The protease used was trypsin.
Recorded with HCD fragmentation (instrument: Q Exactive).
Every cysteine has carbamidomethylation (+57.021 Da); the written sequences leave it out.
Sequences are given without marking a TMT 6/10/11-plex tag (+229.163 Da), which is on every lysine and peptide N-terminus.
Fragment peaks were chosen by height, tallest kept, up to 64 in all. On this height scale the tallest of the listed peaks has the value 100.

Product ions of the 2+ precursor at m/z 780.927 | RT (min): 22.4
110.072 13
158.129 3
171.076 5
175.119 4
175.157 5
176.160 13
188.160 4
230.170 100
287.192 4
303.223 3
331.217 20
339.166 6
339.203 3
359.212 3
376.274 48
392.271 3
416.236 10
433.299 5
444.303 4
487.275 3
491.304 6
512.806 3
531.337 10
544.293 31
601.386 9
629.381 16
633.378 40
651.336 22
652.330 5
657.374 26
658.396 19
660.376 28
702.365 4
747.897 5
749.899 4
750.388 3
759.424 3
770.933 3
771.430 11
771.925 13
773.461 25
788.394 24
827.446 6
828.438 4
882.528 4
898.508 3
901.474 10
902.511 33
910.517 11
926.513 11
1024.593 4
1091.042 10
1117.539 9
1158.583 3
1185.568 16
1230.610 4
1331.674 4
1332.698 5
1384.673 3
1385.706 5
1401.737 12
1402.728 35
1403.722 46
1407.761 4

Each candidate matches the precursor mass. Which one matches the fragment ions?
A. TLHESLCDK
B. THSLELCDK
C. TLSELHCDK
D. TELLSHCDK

C, namely TLSELHCDK.

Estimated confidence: almost certain
Assigned peaks:
230.170 → intact tag
376.274 → y1
660.376 → b4
773.461 → b5
788.394 → y4
651.336 → y3
331.217 → b1
1185.568 → b8
110.072 → immonium H
771.925 → parent-H2O²⁺
910.517 → b6
901.474 → y5
531.337 → b3
1117.539 → y7
491.304 → y2
444.303 → b2
882.528 → a6
303.223 → a1